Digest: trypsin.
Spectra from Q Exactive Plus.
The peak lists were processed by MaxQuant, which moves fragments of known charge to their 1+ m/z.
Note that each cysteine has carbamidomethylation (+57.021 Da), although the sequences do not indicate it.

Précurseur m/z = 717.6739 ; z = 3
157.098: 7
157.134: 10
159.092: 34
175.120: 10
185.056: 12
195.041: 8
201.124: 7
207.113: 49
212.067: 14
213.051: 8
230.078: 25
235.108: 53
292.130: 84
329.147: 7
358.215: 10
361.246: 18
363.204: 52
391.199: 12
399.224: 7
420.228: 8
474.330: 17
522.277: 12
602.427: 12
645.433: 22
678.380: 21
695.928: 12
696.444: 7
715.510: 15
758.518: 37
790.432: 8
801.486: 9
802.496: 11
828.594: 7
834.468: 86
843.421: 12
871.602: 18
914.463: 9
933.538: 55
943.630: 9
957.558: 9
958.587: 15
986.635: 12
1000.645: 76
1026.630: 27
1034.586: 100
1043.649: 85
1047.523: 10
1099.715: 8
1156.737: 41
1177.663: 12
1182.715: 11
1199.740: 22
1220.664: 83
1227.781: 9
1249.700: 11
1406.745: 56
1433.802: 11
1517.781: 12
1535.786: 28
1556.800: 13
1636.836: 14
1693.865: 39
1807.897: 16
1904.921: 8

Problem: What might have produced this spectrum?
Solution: DNNNGTEWWTVGVRPMFK (almost certain)

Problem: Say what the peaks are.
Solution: y9 = 1034.59, y7 = 834.47, y10 = 1220.66, y11 = 1406.75, y8 = 933.54, y14 = 1693.87, immonium W = 159.09, y12 = 1535.79, b2 = 230.08, y5 = 678.38, y15 = 1807.90, y13 = 1636.84, b2-H2O = 212.07, y4 = 522.28, y12-H2O = 1517.78, y16-NH3 = 1904.92, b2-NH3 = 213.05